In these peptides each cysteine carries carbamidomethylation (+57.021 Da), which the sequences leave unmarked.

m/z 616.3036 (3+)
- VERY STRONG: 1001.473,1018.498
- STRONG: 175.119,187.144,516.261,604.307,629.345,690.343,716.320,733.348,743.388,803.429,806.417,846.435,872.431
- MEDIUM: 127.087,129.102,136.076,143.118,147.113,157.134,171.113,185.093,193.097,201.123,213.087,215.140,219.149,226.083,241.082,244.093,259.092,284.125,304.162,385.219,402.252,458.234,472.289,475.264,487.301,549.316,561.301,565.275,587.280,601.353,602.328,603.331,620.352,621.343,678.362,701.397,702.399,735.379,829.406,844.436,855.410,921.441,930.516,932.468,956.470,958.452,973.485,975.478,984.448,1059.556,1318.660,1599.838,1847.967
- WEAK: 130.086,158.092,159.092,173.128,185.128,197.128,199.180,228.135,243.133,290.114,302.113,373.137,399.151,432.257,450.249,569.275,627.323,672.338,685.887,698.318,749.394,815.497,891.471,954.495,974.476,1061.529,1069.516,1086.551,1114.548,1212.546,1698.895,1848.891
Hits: {"RLDMLNEELEEK[Carbamyl]ER": "high, 90%"}
PTMs: carbamylation on K12
Share of listed intensity explained: 48%
Cleavages seen: 11 of 13
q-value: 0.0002
Protein match: Chaperone protein ClpB (clpB, A0A7H8UE04)
Residues: 440-453
Taxon: Enterobacter cloacae
Observed mass: 1845.889 Da
Residues whose order the peaks leave open: R1-D3
Identified fragments:
* 175.12 = y1+
* 304.16 = y2+
* 475.26 = y3+
* 604.31 = y4+
* 733.35 = y5+
* 846.44 = y6+
* 975.48 = y7+
* 385.22 = b3+
* 516.26 = b4+
* 629.35 = b5+
* 743.39 = b6+
* 872.43 = b7+
* 1001.47 = b8+
* 1114.55 = b9+
* 158.09 = y1-NH3+
* 458.23 = y3-NH3+
* 587.28 = y4-NH3+
* 716.32 = y5-NH3+
* 829.41 = y6-NH3+
* 958.45 = y7-NH3+
* 127.09 = b2-NH3++
* 855.41 = b7-NH3+
* 984.45 = b8-NH3+
* 601.35 = a5+
* 844.44 = a7+
* 973.49 = a8+
* 1086.55 = a9+
* 215.14 = int. EL-CO
* 226.08 = int. NE-H2O
* 228.14 = int. LN
* 241.08 = int. EE-H2O
* 243.13 = int. EL
* 244.09 = int. NE
* 259.09 = int. EE
* 373.14 = int. NEE
* 974.48 = a8+ isotope

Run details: This one is from Enterobacter cloacae. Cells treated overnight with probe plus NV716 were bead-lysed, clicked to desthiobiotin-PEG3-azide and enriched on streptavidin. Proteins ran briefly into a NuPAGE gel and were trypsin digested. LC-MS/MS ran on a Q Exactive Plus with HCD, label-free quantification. The sample: strain: ATCC 23355; material: cell lysate; extract: streptavidin enrichment of click-labelled proteins. The protein sample was treated with trypsin for digestion. MS/MS acquired on Q Exactive Plus. Charge deconvolution was applied to those fragments whose charge was readable.